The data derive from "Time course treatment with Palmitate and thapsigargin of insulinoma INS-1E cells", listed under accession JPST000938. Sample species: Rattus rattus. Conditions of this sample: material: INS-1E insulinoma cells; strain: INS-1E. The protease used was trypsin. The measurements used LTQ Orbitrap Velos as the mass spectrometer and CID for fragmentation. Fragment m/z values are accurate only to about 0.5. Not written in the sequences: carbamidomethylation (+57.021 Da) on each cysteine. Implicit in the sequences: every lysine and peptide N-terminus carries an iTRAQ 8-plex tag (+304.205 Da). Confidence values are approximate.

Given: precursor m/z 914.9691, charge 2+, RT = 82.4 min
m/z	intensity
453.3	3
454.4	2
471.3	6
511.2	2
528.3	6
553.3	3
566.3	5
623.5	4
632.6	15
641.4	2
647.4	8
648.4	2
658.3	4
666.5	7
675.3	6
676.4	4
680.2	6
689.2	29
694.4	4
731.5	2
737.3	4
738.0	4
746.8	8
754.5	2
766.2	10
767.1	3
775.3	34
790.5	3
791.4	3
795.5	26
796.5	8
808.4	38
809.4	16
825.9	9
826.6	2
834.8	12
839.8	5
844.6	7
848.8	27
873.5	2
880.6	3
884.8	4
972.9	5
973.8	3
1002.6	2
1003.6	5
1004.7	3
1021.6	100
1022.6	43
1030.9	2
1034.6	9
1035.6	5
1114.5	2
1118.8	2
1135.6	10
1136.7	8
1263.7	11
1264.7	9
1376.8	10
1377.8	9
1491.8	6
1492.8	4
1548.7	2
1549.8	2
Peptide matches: {"TM[+15.9949]LELINQLDGFD": "highly likely", "TM[+15.9949]LELLNQLDGFD": "less likely"}
Mass alone cannot separate the I and L versions.
PTMs: oxidation on M2
Formula: C73[13C]7H129N18[15N]O27S
Monoisotopic mass: 1827.9231 Da
Observed mass: 1827.924 Da
Order taken from the database: T1-M2, F12-D13
Assignments, taking the likeliest candidate: 453.3 -> y4, 553.3 -> b2, 566.3 -> y5, 666.5 -> b3, 694.4 -> y6, 790.5 -> y7-H2O, 795.5 -> b4, 796.5 -> b4 M+1, 808.4 -> y7, 809.4 -> y7 M+1, 880.6 -> a5, 1003.6 -> b6-H2O, 1004.7 -> b6-H2O M+1, 1021.6 -> b6, 1022.6 -> b6 M+1, 1034.6 -> y9, 1035.6 -> y9 M+1, 1118.8 -> b7-NH3, 1135.6 -> b7, 1136.7 -> b7 M+1, 1263.7 -> b8, 1264.7 -> b8 M+1, 1376.8 -> b9, 1377.8 -> b9 M+1, 1491.8 -> b10, 1492.8 -> b10 M+1, 1548.7 -> b11, 1549.8 -> b11 M+1